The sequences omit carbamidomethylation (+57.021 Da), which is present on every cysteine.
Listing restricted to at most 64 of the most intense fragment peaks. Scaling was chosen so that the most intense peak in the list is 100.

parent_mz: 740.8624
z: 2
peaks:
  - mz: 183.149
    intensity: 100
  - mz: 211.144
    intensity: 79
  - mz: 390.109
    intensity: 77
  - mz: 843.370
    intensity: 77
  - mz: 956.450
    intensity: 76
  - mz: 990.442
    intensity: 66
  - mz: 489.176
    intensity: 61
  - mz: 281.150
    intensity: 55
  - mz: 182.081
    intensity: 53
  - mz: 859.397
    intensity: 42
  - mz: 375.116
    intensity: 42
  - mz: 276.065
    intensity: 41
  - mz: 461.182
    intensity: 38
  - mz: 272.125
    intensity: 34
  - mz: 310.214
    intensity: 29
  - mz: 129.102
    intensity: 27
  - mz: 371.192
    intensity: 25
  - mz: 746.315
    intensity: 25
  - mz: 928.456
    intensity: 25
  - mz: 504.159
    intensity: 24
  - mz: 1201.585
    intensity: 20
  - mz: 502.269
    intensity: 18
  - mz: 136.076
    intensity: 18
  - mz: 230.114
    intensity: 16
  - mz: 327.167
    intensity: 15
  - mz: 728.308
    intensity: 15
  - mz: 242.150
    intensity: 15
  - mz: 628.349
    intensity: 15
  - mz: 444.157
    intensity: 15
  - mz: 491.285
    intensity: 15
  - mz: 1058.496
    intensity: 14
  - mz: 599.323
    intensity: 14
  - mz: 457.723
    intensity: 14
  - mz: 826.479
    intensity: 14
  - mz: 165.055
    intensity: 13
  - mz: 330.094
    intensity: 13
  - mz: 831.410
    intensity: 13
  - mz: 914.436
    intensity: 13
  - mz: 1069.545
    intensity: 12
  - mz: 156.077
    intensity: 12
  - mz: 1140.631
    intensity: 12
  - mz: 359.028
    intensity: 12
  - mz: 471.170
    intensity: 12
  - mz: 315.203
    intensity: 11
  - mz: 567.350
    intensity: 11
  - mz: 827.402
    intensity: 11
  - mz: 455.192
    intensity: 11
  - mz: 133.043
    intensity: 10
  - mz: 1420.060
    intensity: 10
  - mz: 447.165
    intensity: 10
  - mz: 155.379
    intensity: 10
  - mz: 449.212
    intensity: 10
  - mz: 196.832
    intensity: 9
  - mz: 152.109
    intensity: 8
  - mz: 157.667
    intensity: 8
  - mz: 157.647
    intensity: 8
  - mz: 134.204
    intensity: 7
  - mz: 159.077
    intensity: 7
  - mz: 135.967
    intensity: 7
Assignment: CDNVKELMPIVY (99%)
Protein match: Malic enzyme (men-1, Q9U296); Taxon: Caenorhabditis elegans; Observed mass: 1479.710 Da
Explained peaks:
182.081: y1 +Y
281.150: y2 +V
491.285: y4 +PI
276.065: b2 +CD
390.109: b3 +N
489.176: b4 +V
746.315: b6 +KE
859.397: b7 +L
990.442: b8 +M
471.170: b4-H2O
728.308: b6-H2O
133.043: a1
461.182: a4
310.214: internal PIV
502.269: internal KELM
136.076: Imm-Y

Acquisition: The sample was obtained from Caenorhabditis elegans. The sample: strain: syp-4::ha(ie29); gfp::cosa-1(meIs8); genotype: HA-tagged SYP-4, GFP-tagged COSA-1; material: meiotic nuclei from germline; time: young adult (48 hours after L1); medium: peptone-enriched nematode growth medium with E. coli OP50; treatment: bait: anti-HA antibody (SYP-4::HA); extract: anti-HA immunoprecipitation, in-gel digestion. For digestion, chymotrypsin was used.